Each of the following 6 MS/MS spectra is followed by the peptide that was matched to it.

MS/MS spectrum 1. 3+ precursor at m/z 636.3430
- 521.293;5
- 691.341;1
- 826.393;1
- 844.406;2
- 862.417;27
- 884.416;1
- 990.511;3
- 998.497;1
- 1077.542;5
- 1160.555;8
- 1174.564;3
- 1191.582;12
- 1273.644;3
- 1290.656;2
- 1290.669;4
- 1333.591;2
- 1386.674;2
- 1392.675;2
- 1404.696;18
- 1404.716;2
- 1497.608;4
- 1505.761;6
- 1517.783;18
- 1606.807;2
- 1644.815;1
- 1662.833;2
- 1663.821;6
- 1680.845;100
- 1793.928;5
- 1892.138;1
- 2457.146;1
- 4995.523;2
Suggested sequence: LLYINVNSKPEDLSSSK
Reliability: 99%
Chemical formula: C84H139N21O29; Theoretical neutral mass: 1906.0048 Da; Stretches of unproven order: P10-D12, L13-K17
Peak annotations: 1680.845 y(15), 862.417 y(8), 1404.696 y(13), 1517.783 y(14), 1191.582 y(11), 1663.821 y(15)-NH3, 1793.928 y(16), 1077.542 y(10), 521.293 y(5), 1174.564 y(11)-NH3, 990.511 y(9), 1290.656 y(12), 844.406 y(8)-H2O, 1662.833 y(15)-H2O

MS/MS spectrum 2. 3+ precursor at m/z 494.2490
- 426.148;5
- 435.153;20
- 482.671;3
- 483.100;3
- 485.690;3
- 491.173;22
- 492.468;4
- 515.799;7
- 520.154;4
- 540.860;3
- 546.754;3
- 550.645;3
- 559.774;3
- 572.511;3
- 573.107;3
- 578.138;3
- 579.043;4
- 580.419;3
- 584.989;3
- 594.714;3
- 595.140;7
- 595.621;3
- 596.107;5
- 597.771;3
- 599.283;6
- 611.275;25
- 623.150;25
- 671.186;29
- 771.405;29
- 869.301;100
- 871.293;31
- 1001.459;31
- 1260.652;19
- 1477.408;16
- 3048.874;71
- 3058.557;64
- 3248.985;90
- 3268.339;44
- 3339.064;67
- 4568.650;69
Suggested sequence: GYDDKDREIELK
Reliability: 90%
Chemical formula: C63H101N17O24; Theoretical neutral mass: 1479.7205 Da; Stretches of unproven order: G1-Y2, K5-I9, L11-K12
Peak annotations: 611.275 b(10)++, 1260.652 y(10), 515.799 y(8)++, 546.754 b(9)++

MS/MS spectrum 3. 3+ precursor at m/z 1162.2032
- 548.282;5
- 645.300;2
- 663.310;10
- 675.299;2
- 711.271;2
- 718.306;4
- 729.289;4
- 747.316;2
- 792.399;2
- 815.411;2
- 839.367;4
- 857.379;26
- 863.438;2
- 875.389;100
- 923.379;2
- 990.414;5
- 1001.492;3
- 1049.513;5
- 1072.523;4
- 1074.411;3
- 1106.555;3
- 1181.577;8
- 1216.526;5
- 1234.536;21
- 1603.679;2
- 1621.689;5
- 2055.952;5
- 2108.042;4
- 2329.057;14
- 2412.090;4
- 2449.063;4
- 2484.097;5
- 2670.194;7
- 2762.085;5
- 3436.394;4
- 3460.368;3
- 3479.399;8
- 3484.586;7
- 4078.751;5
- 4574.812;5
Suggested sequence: AVVVTETDWANQDAHLIGWGSPFDPDDHTYK
Reliability: 90%
Chemical formula: C157H222N40O51; Theoretical neutral mass: 3483.6008 Da; Stretches of unproven order: A1-D8, N11-D13, A14-I17, G18-S21, P22-F23, P25-D26, H28-K31
Peak annotations: 875.389 y(7), 857.379 y(7)-H2O, 1234.536 y(10), 663.310 y(5), 2670.194 y(23), 3484.586 precursor, 1621.689 y(14), 1216.526 y(10)-H2O, 2484.097 y(22), 548.282 y(4), 990.414 y(8), 2055.952 y(18), 1072.523 b(10), 1001.492 b(9), 1603.679 y(14)-H2O, 815.411 b(8), 645.300 y(5)-H2O

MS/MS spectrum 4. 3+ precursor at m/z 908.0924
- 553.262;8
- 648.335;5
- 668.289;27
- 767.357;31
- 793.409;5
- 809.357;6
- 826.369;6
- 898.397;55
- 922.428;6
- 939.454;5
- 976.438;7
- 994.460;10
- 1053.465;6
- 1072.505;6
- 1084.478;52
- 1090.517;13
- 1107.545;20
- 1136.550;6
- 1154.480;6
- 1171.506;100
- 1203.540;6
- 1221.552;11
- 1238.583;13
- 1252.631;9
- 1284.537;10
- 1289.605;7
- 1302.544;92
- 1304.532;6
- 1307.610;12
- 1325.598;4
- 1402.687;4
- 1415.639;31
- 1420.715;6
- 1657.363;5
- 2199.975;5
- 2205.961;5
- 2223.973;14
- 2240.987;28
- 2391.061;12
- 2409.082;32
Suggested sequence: VDVPAPDVNTNGQIMSWMVDEYNK
Reliability: 90%
Chemical formula: C118H180N30O40S2; Theoretical neutral mass: 2721.2415 Da; Stretches of unproven order: V1-V3, P4-A5, P6-V8, N9-Q13, E21-K24
Peak annotations: 1171.506 y(9), 1302.544 y(10), 898.397 y(7), 1084.478 y(8), 2409.082 y(21), 767.357 y(6), 1415.639 y(11), 2240.987 y(19), 668.289 y(5), 2223.973 y(19)-NH3, 2391.061 y(21)-H2O, 1284.537 y(10)-H2O, 553.262 y(4), 1289.605 b(13)-H2O, 1420.715 b(14), 1154.480 y(9)-NH3, 793.409 b(8), 1402.687 b(14)-H2O

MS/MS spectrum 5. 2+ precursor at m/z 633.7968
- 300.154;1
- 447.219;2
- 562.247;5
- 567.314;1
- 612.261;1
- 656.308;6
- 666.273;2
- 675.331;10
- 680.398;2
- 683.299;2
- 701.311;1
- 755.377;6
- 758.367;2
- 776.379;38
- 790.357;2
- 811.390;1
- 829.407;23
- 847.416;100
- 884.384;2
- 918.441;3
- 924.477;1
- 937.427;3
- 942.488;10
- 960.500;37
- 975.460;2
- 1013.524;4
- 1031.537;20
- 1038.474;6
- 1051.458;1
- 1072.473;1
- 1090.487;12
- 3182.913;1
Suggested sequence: DITFEEVEER
Reliability: 85%
Chemical formula: C54H83N13O22; Theoretical neutral mass: 1265.5776 Da; Stretches of unproven order: D1-I2, E5-R10
Peak annotations: 1038.474 y(8), 937.427 y(7), 790.357 y(6)

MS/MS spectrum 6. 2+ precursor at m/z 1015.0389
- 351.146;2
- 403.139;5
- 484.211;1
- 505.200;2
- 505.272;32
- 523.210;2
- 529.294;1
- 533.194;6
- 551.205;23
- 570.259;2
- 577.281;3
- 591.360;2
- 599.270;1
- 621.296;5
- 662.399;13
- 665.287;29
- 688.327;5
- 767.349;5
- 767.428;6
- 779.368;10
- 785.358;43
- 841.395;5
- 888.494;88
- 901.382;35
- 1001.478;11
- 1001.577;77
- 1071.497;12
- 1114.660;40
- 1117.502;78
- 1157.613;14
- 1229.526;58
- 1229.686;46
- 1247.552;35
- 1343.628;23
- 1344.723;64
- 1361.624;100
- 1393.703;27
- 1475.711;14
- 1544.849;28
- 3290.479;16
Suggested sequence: LANGESIDDILPEAFAVVR
Reliability: 90%
Chemical formula: C90H145N23O30; Theoretical neutral mass: 2028.0528 Da; Stretches of unproven order: L1-I7, P12-E13, F15-R19
Peak annotations: 888.494 y(8), 1001.577 y(9), 1344.723 y(12), 1229.686 y(11), 1114.660 y(10), 662.399 y(6), 591.360 y(5)

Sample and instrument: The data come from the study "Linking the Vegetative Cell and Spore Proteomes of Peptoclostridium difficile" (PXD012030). The sample comes from Clostridioides difficile 630. Bead-beating lysis, reduction/alkylation, Lys-C/trypsin digestion, C18 desalting, ZIC-HILIC fractionation into 10 fractions; nanoLC C18 (120 min gradient) on Apex Ultra 7 T FT-ICR, data-dependent MS/MS; 15N metabolic labelling of vegetative cells. Recorded for this sample: strain: 630; method: 15N metabolic labelling; ZIC-HILIC fractionation; nanoLC FT-ICR MS/MS. Protease for the digest: trypsin.